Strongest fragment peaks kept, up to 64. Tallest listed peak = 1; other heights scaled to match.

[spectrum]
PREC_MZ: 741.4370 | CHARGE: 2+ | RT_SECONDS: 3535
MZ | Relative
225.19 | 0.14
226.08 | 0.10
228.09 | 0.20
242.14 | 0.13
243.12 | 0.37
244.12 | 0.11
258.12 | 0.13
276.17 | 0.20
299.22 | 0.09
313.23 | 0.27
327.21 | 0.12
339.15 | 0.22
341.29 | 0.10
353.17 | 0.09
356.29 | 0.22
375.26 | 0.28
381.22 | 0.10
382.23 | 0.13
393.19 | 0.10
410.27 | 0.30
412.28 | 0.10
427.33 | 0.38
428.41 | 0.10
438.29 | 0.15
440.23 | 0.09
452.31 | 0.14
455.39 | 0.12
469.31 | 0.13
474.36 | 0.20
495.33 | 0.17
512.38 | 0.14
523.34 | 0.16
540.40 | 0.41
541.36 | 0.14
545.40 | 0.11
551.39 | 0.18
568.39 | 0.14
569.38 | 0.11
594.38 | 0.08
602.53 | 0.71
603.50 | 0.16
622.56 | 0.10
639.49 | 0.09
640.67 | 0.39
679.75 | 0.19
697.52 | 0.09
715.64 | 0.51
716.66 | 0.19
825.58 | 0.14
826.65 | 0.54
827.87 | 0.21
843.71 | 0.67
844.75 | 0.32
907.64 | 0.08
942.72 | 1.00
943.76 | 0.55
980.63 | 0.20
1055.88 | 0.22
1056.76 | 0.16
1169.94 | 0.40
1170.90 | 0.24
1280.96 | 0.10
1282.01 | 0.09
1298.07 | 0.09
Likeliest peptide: AIQNLVQLGAVVEK
Confidence: 99%
Competing matches: n/a
PTMs: none
Precursor error: -1.3 ppm
Backbone bonds with an ion: 11 of 13
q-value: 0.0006
Residues whose order the peaks leave open: A1-I2, E13-K14
Ions assigned:
276.17,y2
313.23,b3
375.26,y3
410.27,b4-17
427.33,b4
428.41,b4 isotope
474.36,y4
512.38,a5
523.34,b5-17
540.40,b5
541.36,b5 isotope
545.40,y5
602.53,y6
603.50,y6 isotope
622.56,b6-17
639.49,b6
640.67,y12-18^2
715.64,y7
716.66,y7 isotope
825.58,y8-18
843.71,y8
844.75,y8 isotope
942.72,y9
943.76,y9 isotope
1055.88,y10
1056.76,y10 isotope
1169.94,y11
1170.90,y11 isotope
1298.07,y12

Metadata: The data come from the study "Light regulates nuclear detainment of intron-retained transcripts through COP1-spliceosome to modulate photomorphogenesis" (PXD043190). The analysed material came from Arabidopsis thaliana. Sample details: genotype: DCS4 overexpression (Flag tag); treatment: immunoprecipitation bait DCS4 (Flag tag). Digestion: trypsin. Precursors were fragmented using HCD; instrument: Orbitrap Fusion. Low-resolution MS/MS; allow 0.5 m/z on fragment masses.